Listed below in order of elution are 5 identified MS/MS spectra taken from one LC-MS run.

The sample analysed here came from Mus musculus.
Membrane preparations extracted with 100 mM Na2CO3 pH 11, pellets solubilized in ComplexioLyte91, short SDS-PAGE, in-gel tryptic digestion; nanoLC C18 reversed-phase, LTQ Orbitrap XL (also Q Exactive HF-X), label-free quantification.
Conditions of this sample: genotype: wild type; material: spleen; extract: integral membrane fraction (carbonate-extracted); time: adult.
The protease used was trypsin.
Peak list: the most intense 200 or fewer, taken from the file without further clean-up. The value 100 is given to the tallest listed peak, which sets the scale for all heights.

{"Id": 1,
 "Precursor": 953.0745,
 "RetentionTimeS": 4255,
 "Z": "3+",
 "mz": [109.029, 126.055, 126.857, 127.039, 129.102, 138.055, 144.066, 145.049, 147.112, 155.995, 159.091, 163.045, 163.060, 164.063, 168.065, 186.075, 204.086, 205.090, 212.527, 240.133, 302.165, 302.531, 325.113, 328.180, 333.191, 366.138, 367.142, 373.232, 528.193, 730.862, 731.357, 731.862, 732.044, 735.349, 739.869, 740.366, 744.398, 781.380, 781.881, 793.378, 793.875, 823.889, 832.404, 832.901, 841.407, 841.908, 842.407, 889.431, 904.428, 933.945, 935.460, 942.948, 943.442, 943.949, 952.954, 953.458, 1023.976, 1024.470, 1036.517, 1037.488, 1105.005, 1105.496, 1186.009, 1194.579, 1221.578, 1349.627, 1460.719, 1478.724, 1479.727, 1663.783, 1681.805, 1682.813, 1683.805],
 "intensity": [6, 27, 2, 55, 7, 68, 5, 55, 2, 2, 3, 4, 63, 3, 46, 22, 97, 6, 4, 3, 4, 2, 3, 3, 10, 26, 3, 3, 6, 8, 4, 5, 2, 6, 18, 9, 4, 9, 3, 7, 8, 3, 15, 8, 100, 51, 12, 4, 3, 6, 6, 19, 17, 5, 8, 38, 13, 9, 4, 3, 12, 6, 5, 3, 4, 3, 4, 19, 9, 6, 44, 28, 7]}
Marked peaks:
y1: 147.11
y2: 333.19
y5: 735.35
y7: 935.46
y8: 1036.52
y10: 1221.58
b7: 744.40
b8: 904.43
y1-H2O: 129.10
b2-H2O: 240.13
HexNAc fragment oxonium: 138.06
HexNAc fragment oxonium: 144.07
HexNAc-2H2O oxonium: 168.07
HexNAc-H2O oxonium: 186.08
HexNAc oxonium: 204.09
HexHexNAc oxonium: 366.14
Hex2HexNAc oxonium: 528.19
Y0^2+: 739.87
Y1^2+: 841.41
Y2^2+: 942.95
Y3^2+: 1023.98
Y4^2+: 1105.01
Y5^2+: 1186.01
Y0: 1478.72
Y1: 1681.81
imm(W): 159.09
HexNAc oxonium M+1: 205.09
HexHexNAc oxonium M+1: 367.14
Y0^2+ M+1: 740.37
Y1^2+ M+1: 841.91
Y1^2+ M+2: 842.41
Y2^2+ M+1: 943.44
Y2^2+ M+2: 943.95
Y3^2+ M+1: 1024.47
Y0 M+1: 1479.73
Y1 M+1: 1682.81
Y1 M+2: 1683.81
Putative peptide: EKAN(HexNAc2Hex6)TSIC(cam)LEWK [0.90]
Modified residues: an N-glycan of composition HexNAc2Hex6 on N4 and carbamidomethylation on C8 | Mass error: +0.9 ppm

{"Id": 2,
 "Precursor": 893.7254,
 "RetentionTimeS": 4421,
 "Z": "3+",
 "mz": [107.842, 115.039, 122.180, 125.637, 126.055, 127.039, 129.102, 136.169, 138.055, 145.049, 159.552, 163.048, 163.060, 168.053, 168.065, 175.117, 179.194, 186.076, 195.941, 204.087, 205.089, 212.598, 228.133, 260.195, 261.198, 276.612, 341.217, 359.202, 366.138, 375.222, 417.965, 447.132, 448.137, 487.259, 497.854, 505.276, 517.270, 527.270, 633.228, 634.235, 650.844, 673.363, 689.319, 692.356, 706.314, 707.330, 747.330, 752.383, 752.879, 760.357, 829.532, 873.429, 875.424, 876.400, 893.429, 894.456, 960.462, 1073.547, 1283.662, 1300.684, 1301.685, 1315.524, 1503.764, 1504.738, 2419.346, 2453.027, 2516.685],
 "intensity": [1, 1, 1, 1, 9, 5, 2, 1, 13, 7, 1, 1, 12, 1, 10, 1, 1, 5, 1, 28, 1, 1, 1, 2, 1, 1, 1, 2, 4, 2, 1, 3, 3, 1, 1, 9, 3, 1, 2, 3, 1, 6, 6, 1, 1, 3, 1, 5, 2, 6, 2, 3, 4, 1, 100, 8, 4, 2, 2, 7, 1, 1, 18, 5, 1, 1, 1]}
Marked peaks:
y1: 175.12
y3: 359.20
y5: 517.27
y7: 689.32
y8: 760.36
y9: 873.43
y10: 960.46
y11: 1073.55
b2: 228.13
b3: 341.22
HexNAc fragment oxonium: 138.06
HexNAc-2H2O oxonium: 168.07
HexNAc-H2O oxonium: 186.08
HexNAc oxonium: 204.09
HexHexNAc oxonium: 366.14
Y0^2+: 650.84
Y1^2+: 752.38
Y0: 1300.68
Y1: 1503.76
HexNAc oxonium M+1: 205.09
Y1^2+ M+1: 752.88
Y0 M+1: 1301.69
Putative peptide: LN(HexNAc2Hex6)LSLAGDSAPSR [0.90]
Modified residues: an N-glycan of composition HexNAc2Hex6 on N2 | Mass error: +0.1 ppm | Organism: Mus musculus

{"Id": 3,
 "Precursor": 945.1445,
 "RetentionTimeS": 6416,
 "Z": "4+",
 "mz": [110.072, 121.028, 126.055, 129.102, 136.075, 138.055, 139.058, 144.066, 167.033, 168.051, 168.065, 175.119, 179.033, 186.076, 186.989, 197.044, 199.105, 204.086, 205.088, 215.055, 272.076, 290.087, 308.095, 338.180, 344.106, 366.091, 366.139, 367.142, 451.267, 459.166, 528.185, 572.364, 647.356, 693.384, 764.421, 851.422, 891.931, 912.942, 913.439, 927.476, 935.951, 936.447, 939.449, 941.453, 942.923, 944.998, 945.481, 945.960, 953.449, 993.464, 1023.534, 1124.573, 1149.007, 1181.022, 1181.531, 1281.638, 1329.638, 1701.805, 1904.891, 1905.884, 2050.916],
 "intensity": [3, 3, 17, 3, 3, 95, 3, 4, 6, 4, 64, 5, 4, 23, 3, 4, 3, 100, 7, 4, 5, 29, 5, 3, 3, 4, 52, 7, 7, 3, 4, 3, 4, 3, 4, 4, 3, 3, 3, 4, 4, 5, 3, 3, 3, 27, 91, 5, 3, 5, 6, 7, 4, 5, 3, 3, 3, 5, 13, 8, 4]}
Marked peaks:
y1: 175.12
y2: 338.18
y3: 451.27
y5: 693.38
y6: 764.42
y8: 1023.53
y9: 1124.57
HexNAc fragment oxonium: 138.06
HexNAc fragment oxonium: 144.07
HexNAc-2H2O oxonium: 168.07
HexNAc-H2O oxonium: 186.08
HexNAc oxonium: 204.09
NeuGc-H2O oxonium: 290.09
NeuGc oxonium: 308.10
HexHexNAc oxonium: 366.14
Hex2HexNAc oxonium: 528.19
Y0^2+: 851.42
Y0: 1701.81
Y1: 1904.89
imm(Y): 136.08
HexNAc fragment oxonium M+1: 139.06
HexNAc oxonium M+1: 205.09
HexHexNAc oxonium M+1: 367.14
Y1 M+1: 1905.88
Putative peptide: AQTN(HexNAc4Hex4NeuGc2)YTC(cam)VAEILYR via the M+1 peak [0.90]
Modified residues: an N-glycan of composition HexNAc4Hex4NeuGc2 on N4 and carbamidomethylation on C7

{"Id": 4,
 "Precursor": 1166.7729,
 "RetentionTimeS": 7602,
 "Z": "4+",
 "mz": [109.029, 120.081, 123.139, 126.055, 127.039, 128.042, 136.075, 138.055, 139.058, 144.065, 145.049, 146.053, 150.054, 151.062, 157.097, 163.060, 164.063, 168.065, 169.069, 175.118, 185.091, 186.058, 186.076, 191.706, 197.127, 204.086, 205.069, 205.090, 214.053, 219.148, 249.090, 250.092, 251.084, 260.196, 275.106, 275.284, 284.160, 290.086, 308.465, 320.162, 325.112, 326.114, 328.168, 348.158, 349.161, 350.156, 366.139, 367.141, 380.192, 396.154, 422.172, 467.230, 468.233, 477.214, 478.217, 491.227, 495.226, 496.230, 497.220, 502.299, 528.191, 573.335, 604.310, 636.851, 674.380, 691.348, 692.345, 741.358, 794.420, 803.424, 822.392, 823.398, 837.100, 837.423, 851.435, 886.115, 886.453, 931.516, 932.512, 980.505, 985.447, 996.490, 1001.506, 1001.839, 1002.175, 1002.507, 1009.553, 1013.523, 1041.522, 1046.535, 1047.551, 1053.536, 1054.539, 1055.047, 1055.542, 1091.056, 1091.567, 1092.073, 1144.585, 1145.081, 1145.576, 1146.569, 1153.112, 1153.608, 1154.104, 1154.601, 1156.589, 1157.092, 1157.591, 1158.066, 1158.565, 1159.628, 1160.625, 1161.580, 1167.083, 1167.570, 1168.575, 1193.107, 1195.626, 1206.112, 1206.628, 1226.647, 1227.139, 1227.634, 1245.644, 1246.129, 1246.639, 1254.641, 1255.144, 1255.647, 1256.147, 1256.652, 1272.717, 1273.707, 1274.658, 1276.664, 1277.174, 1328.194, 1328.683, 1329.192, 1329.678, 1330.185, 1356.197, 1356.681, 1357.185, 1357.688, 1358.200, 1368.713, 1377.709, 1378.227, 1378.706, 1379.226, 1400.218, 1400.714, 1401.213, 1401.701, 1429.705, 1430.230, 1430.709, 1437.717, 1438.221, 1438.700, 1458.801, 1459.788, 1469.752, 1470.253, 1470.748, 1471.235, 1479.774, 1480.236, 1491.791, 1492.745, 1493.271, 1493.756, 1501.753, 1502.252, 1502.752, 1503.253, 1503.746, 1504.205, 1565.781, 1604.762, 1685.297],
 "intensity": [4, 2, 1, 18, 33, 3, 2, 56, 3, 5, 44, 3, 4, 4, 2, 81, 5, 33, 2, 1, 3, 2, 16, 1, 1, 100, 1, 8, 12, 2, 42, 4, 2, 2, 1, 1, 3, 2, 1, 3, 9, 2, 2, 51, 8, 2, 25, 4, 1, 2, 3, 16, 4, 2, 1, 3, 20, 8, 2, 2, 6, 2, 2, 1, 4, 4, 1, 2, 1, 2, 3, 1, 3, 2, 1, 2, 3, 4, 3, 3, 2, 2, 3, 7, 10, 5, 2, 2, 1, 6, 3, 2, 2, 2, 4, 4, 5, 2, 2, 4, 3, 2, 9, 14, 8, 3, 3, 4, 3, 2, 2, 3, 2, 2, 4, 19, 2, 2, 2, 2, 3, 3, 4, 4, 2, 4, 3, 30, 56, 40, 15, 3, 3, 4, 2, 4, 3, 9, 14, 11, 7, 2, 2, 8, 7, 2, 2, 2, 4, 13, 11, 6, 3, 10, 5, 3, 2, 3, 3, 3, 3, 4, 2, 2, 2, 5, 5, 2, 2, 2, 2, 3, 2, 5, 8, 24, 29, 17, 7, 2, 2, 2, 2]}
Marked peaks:
y4: 502.30
y5: 573.34
y6: 674.38
y7: 803.42
y8: 931.52
y9: 1046.54
y10: 1159.63
y11: 1272.72
y13: 1458.80
y20^2+: 1153.11
y21^2+: 1226.65
b2: 249.09
b3: 348.16
b4: 495.23
b6: 691.35
b7: 822.39
y20-NH3^2+: 1144.59
b2-CH4SO: 185.09
b3-CH4SO: 284.16
b4-H2O: 477.21
a3: 320.16
a4: 467.23
HexNAc fragment oxonium: 138.06
HexNAc fragment oxonium: 144.07
HexNAc-2H2O oxonium: 168.07
HexNAc-H2O oxonium: 186.08
HexNAc oxonium: 204.09
HexHexNAc oxonium: 366.14
Hex2HexNAc oxonium: 528.19
Y1^3+: 1001.51
Y0^2+: 1400.22
Y1^2+: 1501.75
internal PV: 197.13
internal PVM: 328.17
imm(F): 120.08
imm(Y): 136.08
HexNAc fragment oxonium M+1: 139.06
HexNAc-2H2O oxonium M+1: 169.07
HexNAc oxonium M+1: 205.09
b2 M+1: 250.09
b3 M+1: 349.16
HexHexNAc oxonium M+1: 367.14
a4 M+1: 468.23
b4-H2O M+1: 478.22
b4 M+1: 496.23
b6 M+1: 692.35
b7 M+1: 823.40
y8 M+1: 932.51
Y1^3+ M+1: 1001.84
Y1^3+ M+2: 1002.18
Y1^3+ M+3: 1002.51
y20-NH3^2+ M+1: 1145.08
y20-NH3^2+ M+2: 1145.58
y20^2+ M+1: 1153.61
y20^2+ M+2: 1154.10
y20^2+ M+3: 1154.60
y10 M+1: 1160.63
y21^2+ M+1: 1227.14
y21^2+ M+2: 1227.63
Y1^2+ M+1: 1502.25
Y1^2+ M+2: 1502.75
Y1^2+ M+3: 1503.25
Putative peptide: TM(ox)VFPVMYLN(HexNAc2Hex9)ESVLIDKETANQLK [0.90]
Modified residues: oxidation on M2 and an N-glycan of composition HexNAc2Hex9 on N10 | Mass error: +1.0 ppm | Organism: Mus musculus

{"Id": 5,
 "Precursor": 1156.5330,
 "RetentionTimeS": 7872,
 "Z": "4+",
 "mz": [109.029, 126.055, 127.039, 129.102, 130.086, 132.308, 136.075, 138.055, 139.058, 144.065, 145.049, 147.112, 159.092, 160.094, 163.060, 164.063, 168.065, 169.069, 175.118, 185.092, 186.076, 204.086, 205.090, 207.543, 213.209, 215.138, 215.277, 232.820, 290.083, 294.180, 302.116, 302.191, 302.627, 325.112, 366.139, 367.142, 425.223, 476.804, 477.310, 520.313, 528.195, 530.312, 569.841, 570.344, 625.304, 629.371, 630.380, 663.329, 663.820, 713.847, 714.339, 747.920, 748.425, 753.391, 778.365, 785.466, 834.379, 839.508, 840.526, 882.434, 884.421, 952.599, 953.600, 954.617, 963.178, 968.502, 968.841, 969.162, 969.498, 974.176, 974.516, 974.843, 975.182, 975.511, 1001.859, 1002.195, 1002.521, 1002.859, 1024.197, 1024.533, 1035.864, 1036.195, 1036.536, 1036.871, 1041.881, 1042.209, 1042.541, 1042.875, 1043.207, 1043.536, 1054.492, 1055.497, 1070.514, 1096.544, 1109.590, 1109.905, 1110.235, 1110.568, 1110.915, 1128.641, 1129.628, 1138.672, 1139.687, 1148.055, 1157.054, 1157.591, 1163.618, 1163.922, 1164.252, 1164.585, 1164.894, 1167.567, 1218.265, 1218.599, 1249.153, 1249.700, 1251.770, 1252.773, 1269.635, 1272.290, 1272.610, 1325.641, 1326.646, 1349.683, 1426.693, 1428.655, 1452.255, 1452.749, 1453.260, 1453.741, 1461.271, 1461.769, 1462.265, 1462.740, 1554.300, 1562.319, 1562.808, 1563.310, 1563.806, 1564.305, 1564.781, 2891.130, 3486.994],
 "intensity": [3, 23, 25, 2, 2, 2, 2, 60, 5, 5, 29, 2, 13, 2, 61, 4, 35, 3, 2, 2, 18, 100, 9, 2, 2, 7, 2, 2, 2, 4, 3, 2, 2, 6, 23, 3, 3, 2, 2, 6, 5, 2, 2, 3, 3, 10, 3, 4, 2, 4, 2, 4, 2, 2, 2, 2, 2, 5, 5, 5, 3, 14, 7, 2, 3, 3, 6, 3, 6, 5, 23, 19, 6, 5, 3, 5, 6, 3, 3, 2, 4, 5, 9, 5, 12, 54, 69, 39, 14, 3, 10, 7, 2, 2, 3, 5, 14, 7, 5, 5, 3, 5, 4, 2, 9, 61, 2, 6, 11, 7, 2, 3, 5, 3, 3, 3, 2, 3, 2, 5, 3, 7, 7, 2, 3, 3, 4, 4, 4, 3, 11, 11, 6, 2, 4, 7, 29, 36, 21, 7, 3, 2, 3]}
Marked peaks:
y1: 147.11
y2: 294.18
y3: 425.22
y5: 625.30
y6: 753.39
y7: 882.43
y9: 1054.49
y10: 1167.57
y12: 1325.64
y12^2+: 663.33
y13: 1426.69
y13^2+: 713.85
y14^2+: 778.37
b4: 530.31
b5: 629.37
b7: 839.51
b8: 952.60
b8^2+: 476.80
b9: 1138.67
b9^2+: 569.84
b10: 1251.77
b12^2+: 747.92
y1-H2O: 129.10
y1-NH3: 130.09
HexNAc fragment oxonium: 138.06
HexNAc fragment oxonium: 144.07
HexNAc-2H2O oxonium: 168.07
HexNAc-H2O oxonium: 186.08
HexNAc oxonium: 204.09
HexHexNAc oxonium: 366.14
Hex2HexNAc oxonium: 528.20
Y0^3+: 974.18
Y1^3+: 1041.88
Y1^2+: 1562.32
internal TI: 215.14
imm(Y): 136.08
imm(W): 159.09
HexNAc fragment oxonium M+1: 139.06
imm(W) M+1: 160.09
HexNAc-2H2O oxonium M+1: 169.07
HexNAc oxonium M+1: 205.09
HexHexNAc oxonium M+1: 367.14
b8^2+ M+1: 477.31
b5 M+1: 630.38
b12^2+ M+1: 748.43
b8 M+1: 953.60
y9 M+1: 1055.50
b10 M+1: 1252.77
y12 M+1: 1326.65
Putative peptide: RPYIVPILWLN(HexNAc2Hex8)ETGTIGDEKAEMFK [0.90]
Modified residues: an N-glycan of composition HexNAc2Hex8 on N11 | Mass error: +0.2 ppm | Organism: Mus musculus